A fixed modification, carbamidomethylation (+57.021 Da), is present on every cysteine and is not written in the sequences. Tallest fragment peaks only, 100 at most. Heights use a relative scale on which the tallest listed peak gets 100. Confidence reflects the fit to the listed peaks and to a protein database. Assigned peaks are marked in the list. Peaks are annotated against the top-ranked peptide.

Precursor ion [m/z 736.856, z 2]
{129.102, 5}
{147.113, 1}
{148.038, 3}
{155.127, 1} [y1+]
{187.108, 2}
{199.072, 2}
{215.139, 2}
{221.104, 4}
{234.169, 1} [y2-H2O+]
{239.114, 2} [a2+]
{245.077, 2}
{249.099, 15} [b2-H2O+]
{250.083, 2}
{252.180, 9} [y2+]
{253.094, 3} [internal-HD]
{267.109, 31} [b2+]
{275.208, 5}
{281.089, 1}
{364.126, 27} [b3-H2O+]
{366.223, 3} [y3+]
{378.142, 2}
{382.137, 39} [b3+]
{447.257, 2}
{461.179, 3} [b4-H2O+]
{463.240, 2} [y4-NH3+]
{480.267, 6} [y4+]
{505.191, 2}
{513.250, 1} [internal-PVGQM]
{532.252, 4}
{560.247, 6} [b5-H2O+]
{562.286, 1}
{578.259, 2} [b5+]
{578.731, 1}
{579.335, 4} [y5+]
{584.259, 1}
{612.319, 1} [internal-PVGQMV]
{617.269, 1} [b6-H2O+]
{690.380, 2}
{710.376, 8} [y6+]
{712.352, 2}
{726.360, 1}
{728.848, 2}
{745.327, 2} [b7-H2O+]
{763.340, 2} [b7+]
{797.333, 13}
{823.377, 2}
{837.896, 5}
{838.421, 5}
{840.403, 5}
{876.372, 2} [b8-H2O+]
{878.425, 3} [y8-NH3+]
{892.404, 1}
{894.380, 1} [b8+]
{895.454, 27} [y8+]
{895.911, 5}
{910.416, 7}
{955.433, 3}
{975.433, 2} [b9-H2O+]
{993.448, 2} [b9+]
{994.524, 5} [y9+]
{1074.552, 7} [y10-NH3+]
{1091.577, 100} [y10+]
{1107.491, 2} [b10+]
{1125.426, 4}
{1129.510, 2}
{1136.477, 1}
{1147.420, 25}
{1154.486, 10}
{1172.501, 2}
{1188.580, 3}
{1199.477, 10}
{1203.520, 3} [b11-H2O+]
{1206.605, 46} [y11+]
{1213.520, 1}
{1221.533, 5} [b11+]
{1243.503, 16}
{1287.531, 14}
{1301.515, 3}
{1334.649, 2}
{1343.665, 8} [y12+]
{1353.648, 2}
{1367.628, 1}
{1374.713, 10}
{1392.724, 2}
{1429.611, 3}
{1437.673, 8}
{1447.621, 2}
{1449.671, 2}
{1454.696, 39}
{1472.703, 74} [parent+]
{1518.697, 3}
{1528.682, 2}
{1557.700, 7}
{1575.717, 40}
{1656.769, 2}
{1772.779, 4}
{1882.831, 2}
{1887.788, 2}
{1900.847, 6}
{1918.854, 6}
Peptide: EHDPVGQMVNNPK(+8.01)
Conf.: 0.99
Chemical formula: C55[13C]6H97N17[15N]2O21S
From protein: Exportin-2 (CSE1L, P55060)
Neutral mass: 1471.697 Da

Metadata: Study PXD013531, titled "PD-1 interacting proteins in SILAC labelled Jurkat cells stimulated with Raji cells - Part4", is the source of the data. The biological source of the sample is Homo sapiens. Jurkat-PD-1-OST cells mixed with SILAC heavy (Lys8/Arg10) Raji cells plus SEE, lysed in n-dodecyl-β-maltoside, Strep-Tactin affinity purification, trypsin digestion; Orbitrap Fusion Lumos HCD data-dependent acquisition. Recorded for this sample: strain: Jurkat T cells with heavy-labelled Raji B cells; material: PD-1-OST affinity-purified complexes from cell lysate; extract: Strep-Tactin affinity purification. Protein cleavage by trypsin. MS used: Orbitrap Fusion Lumos. Fragments with a clear isotope pattern were recalculated as singly charged ions.